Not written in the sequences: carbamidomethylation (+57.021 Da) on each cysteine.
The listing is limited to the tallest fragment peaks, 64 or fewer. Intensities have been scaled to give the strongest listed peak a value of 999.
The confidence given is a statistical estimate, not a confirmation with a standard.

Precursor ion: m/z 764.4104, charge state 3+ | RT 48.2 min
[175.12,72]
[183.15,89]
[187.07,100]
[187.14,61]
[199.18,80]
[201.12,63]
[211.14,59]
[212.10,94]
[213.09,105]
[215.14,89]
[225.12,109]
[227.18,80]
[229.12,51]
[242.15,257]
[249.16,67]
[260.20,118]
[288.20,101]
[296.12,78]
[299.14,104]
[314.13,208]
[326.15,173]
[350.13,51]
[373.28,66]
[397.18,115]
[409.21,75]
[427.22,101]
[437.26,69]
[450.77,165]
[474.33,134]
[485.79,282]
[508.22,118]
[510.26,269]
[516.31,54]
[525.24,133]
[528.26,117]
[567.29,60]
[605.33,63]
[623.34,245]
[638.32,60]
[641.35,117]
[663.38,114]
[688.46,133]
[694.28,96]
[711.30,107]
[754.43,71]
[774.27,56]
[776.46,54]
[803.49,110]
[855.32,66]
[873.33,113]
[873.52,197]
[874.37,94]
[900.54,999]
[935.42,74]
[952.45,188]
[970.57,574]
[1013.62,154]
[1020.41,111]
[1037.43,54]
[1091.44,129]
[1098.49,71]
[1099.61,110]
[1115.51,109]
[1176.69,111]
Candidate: IQPNNAQGEYYLPDTLTIIK [fairly high, 90%]
PTMs: none | Calculated mass: 2290.1845 Da | Share of listed intensity explained: 49% | Bond coverage: 12 of 19 | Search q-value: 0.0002 | Protein match: Bifunctional protein GlmU (glmU_2, C7G8C7) | Residues: 188-207 | Species: Roseburia intestinalis | Residues the ladder does not order: I1-Q2, P3-N5, Q7-E9, T15-L16, I19-K20
Peak annotations:
mz,ion
187.14,y3²⁺
225.12,b2-NH3
242.15,b2
260.20,y2
296.12,PDT-H2O internal
314.13,PDT internal
326.15,PNN internal
350.13,GEY internal
373.28,y3
397.18,PNNA internal
427.22,LPDT internal
450.77,y8²⁺
474.33,y4
525.24,PNNAQ internal
528.26,PDTLT internal
567.29,b5
638.32,b6
641.35,PDTLTI internal
688.46,y6
803.49,y7
900.54,y8
935.42,b9-NH3
952.45,b9
1013.62,y9
1098.49,b10-NH3
1115.51,b10
1176.69,y10

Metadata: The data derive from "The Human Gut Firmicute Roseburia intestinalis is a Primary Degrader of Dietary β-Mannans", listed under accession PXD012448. Material from Roseburia intestinalis L1-82 was analysed. Experimental condition: strain: L1-82; genome: PRJNA30005; medium: YCFA with 0.5% acetylated galactoglucomannan; time: mid-exponential phase. Peptides were generated by digestion with trypsin. Instrument and fragmentation method: Q Exactive, HCD.